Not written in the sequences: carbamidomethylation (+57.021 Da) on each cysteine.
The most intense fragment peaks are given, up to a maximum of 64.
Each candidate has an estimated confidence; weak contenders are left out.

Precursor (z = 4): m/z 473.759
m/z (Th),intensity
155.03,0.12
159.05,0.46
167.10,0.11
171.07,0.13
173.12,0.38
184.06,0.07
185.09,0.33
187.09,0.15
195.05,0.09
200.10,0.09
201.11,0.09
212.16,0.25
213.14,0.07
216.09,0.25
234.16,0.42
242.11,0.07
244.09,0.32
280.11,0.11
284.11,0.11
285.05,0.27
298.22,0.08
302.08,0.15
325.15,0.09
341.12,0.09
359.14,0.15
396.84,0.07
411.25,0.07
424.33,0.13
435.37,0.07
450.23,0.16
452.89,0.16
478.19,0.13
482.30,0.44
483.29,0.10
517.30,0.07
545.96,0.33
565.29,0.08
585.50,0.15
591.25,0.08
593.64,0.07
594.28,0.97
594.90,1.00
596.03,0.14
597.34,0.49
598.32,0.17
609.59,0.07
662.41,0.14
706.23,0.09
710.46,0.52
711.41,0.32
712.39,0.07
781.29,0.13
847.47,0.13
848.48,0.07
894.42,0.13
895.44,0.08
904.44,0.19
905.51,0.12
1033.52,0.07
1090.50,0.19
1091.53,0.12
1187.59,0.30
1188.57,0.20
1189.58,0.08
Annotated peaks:
ion	m/z
y1 +R[+10.0083]	185.09
y2 +L	298.22
y3 +L	411.25
y4 +A	482.30
y4^2	242.11
y5 +D	597.34
y6 +L	710.46
y7 +H	847.47
y7^2	424.33
y8 +G	904.44
y8^2	452.89
y9 +E	1033.52
y9^2	517.30
y10 +G	1090.50
y10^2	545.96
y11 +P	1187.59
y11^2	594.28
y11^3	396.84
y12^2 +K[+8.0142]	662.41
y16^3	593.64
b2 +LG	171.07
b5^2 +WDP	285.05
b13^2	706.23
y1-18	167.10
y2-18	280.11
y11-18^2	585.50
imm(W)	159.05
y4 M+1	483.29
y5 M+1	598.32
y7 M+1	848.48
y8 M+1	905.51
y10 M+1	1091.53
y11 M+1	1188.57
Assignment: LGWDPK[+8.0142]PGEGHLDALLR[+10.0083]
Assignment confidence: 99%
Calculated monoisotopic mass: 1891.0071 Da | Intensity explained: 56% | Backbone bonds with an ion: 14 of 16 | Protein match: Puromycin-sensitive aminopeptidase (NPEPPS, P55786) | Residues: 690-706 | Taxon: Homo sapiens | Order not fixed by the main ion series: W3-P5

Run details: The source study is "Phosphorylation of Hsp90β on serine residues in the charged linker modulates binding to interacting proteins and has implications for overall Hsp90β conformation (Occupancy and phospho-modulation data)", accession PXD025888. The sample material stems from Homo sapiens. Instrument of acquisition: Orbitrap Fusion. Fragment masses are of low resolution, good to about 0.5 m/z.